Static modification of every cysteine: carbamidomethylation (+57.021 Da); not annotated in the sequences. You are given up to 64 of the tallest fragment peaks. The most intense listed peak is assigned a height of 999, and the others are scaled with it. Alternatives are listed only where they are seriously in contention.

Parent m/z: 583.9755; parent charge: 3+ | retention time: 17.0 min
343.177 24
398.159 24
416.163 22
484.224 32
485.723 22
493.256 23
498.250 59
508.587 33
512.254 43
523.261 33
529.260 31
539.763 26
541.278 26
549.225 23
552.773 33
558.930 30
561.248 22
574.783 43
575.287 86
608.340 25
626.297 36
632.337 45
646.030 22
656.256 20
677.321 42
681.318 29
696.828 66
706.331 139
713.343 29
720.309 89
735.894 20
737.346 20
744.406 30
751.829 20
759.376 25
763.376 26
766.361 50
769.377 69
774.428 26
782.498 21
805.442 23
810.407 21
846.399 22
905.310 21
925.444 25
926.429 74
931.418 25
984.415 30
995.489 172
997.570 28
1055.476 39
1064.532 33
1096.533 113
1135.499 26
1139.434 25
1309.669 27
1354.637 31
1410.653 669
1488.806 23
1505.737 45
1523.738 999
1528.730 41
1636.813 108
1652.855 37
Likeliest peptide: ILIGGAETPEGHEAVEK
ID confidence: high, 90%
Lower-ranked matches: n/a
Mods: none
Molecular formula: C76H124N20O27
Calculated mass: 1748.8945 Da
Precursor error: +5.8 ppm
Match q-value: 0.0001
Source protein: UDP-glucose 6-dehydrogenase (AM587_10016301, W2JY69)
Position in protein: 179-195
Species: Phytophthora nicotianae
Neutral mass: 1748.905 Da
Explained peaks:
498.250	y9²⁺
508.587	y15³⁺
539.763	y10-H2O²⁺
677.321	y13²⁺
696.828	y14-H2O²⁺
769.377	y7
810.407	y16-NH3²⁺
995.489	y9
1096.533	y10
1410.653	y14
1505.737	y15-H2O
1523.738	y15
1636.813	y16

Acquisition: Organism of origin: Phytophthora nicotianae. Sample details: material: zoospore flagella membrane fraction; time: zoospore stage; medium: V8 liquid medium, then 2% water agar for 7 days, zoospores released in water; extract: membrane-enriched (Mem-PER), SDS-PAGE gel band in-gel tryptic digest. Peptides were generated by digestion with trypsin. Note that the instrument was timsTOF Pro.